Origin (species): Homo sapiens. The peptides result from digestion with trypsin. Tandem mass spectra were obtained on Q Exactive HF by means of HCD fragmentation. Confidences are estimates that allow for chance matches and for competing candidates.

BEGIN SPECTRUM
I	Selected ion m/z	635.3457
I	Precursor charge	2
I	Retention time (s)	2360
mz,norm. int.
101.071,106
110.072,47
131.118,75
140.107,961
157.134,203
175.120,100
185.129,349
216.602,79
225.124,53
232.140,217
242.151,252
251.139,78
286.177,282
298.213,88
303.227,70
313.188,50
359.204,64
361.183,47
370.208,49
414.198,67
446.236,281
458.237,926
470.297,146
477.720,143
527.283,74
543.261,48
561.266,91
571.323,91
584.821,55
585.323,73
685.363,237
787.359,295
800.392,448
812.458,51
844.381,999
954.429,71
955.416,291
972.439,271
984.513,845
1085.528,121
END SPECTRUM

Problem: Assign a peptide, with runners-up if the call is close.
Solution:
* TK[Propionyl]K[Propionyl]DNIPEGR (90%)

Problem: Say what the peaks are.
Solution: 175.120: y(1) +R, 232.140: y(2) +G, 361.183: y(3) +E, 458.237: y(4) +P, 571.323: y(5) +I, 685.363: y(6) +N, 800.392: y(7) +D, 984.513: y(8) +K[Propionyl], 584.821: y(9)++ +K[Propionyl], 286.177: b(2) +TK[Propionyl], 470.297: b(3) +K[Propionyl], 585.323: b(4) +D, 812.458: b(6) +NI, 414.198: internal-K[Propionyl]DN, 527.283: internal-K[Propionyl]DNI

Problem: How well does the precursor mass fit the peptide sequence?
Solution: The calculated value is m/z 635.3435, and the resulting error is +3.4 ppm.